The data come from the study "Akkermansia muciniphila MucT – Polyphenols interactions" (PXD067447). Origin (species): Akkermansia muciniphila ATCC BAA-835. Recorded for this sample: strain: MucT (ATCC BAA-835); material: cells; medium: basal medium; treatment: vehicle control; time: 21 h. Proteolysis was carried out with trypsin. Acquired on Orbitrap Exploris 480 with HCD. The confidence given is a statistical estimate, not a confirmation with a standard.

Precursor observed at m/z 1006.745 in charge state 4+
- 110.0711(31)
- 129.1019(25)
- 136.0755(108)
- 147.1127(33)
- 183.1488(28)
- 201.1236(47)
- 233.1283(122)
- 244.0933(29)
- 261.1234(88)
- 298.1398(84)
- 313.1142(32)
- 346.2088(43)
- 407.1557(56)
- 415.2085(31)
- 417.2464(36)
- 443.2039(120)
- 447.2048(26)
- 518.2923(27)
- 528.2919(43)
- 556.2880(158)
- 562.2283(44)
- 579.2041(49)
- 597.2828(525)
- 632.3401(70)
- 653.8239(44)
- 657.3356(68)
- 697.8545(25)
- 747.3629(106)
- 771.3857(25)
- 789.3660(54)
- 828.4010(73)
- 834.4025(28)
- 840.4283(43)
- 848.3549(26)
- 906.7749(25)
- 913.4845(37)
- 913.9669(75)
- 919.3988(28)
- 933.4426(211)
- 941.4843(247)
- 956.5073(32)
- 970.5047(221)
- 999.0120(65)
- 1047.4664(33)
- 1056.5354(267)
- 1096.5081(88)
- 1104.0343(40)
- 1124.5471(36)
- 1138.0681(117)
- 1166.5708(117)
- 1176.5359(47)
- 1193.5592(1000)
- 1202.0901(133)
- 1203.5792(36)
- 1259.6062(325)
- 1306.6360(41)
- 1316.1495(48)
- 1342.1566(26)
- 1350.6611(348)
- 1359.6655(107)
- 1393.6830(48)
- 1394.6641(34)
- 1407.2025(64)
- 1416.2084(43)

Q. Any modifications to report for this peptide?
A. No reportable modification.

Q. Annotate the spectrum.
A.
y10 1193.5592
y10^2 597.2828
b26-H2O^2 1350.6611
b24^2 1259.6062
b20^2 1056.5354
b10 941.4843
b18^2 970.5047
y8 933.4426
b5 556.2880
b23^2 1202.0901
int. PY-CO 233.1283
b4 443.2039
b22^2 1166.5708
b21^2 1138.0681
Y immonium 136.0755
b26^2 1359.6655
y7 747.3629
y9 1096.5081
int. PY 261.1234
b17^2 913.9669
b9 828.4010
y6 632.3401
b6 657.3356
b19^2 999.0120
b27-H2O^2 1407.2025
int. DYGA 407.1557
y12 1393.6830
b25^2 1316.1495
int. LS 201.1236
y10-NH3 1176.5359
int. PYWD 562.2283
y11^2 653.8239
b27^2 1416.2084
y3 346.2088
a5 528.2919
b16^2 840.4283
y11 1306.6360
a10 913.4845
y4 417.2464
y1 147.1127
a4 415.2085
H immonium 110.0711
int. EN 244.0933
y22^3 834.4025
y5 518.2923
int. PYW 447.2048
b14^2 697.8545
b26^3 906.7749
b8 771.3857
y1-H2O 129.1019

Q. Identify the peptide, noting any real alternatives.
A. {"AYAHITGGGLPENLERFLGDYGADLSIPYWDNTAAQK": "99%"}

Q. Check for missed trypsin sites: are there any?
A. 1, located after R16.

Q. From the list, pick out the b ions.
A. b4, b5, b6, b8, b9, b10, b14, b16, b17, b18, b19, b20, b21, b22, b23, b24, b25, b26 and b27.

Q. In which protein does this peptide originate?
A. Phosphoribosylformylglycinamidine cyclo-ligase (Amuc_0457, B2UNI3), residues 239 to 275.